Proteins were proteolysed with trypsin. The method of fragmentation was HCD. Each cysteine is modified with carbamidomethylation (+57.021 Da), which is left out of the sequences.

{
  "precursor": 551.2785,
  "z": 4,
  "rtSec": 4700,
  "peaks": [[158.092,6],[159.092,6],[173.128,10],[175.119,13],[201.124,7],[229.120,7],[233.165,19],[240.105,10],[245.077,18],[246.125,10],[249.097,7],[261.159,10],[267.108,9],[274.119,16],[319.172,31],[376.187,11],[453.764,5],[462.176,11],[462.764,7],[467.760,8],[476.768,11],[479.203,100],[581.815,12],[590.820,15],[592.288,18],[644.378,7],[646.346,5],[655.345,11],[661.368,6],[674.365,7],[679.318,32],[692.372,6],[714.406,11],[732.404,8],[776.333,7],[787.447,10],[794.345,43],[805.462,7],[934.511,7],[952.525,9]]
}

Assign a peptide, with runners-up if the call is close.
Q[Deamidated]HKPSIIFIDEVDSLCGSR 0.99

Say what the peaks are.
479.203 (y(4)), 794.345 (y(7)), 679.318 (y(6)), 319.172 (y(3)), 233.165 (int(IF-28)), 245.077 (int(DE)), 592.288 (y(5)), 590.820 (b(10)(2+)), 175.119 (y(1)), 581.815 (b(10)-18(2+)), 376.187 (int(FID)), 655.345 (b(11)(2+)), 462.176 (y(4)-17), 476.768 (b(8)(2+)), 240.105 (y(4)(2+)), 173.128 (int(SI-28)), 261.159 (int(IF)), 787.447 (b(7)-18), 267.108 (b(2)), 952.525 (b(8)), 467.760 (b(8)-18(2+)), 805.462 (b(7)), 229.120 (int(ID)), 201.124 (int(SI)), 776.333 (y(7)-18), 934.511 (b(8)-18), 674.365 (b(6)-18), 249.097 (b(2)-18), 158.092 (y(1)-17), 692.372 (b(6))

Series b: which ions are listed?
b2, b6, b7, b8, b10 and b11.

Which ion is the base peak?
The annotation at m/z 479.203 is y(4), which stands for the last 4 residues (CGSR), charge 1+.